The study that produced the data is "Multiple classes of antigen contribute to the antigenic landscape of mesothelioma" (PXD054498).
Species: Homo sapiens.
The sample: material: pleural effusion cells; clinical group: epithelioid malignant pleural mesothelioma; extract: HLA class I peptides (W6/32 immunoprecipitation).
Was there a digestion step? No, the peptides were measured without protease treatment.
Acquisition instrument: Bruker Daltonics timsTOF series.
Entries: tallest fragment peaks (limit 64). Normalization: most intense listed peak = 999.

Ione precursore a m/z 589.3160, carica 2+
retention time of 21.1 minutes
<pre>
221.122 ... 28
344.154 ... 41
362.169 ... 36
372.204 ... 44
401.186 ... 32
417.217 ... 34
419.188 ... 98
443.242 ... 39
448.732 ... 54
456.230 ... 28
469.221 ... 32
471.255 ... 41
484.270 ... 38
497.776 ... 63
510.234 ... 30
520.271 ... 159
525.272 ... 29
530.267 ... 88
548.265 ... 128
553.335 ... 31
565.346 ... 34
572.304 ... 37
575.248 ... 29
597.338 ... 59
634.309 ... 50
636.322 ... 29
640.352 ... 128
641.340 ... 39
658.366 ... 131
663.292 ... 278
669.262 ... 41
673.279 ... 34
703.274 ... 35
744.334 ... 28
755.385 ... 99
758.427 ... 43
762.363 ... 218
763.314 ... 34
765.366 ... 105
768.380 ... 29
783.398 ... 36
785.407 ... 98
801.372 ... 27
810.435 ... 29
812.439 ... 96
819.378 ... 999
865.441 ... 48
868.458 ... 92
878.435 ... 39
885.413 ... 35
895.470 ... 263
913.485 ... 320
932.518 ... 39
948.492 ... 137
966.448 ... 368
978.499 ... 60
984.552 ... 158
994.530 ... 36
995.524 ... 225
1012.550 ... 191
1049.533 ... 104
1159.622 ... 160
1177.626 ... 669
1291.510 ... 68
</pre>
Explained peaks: 448.732 = b8-NH3(2+); 497.776 = b9-H2O(2+); 520.271 = y5; 525.272 = y9(2+); 530.267 = int(TWKN); 634.309 = y6; 640.352 = b5-H2O; 641.340 = b5-NH3; 658.366 = b5; 812.439 = b7; 895.470 = b8-H2O; 913.485 = b8; 948.492 = y8; 984.552 = a9; 994.530 = b9-H2O; 995.524 = b9-NH3; 1012.550 = b9; 1049.533 = y9; 1177.626 = parent
Match: KTWKNPGTVF
Confidence: confident, 99%
Modifications: none
Formula: C56H84N14O14
Monoisotopic mass: 1176.6291 Da
Mass error: -9.9 ppm
Matched intensity: 43%
Bonds covered: 7 of 9
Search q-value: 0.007
Residues the ladder does not order: W3-K4, P6-G7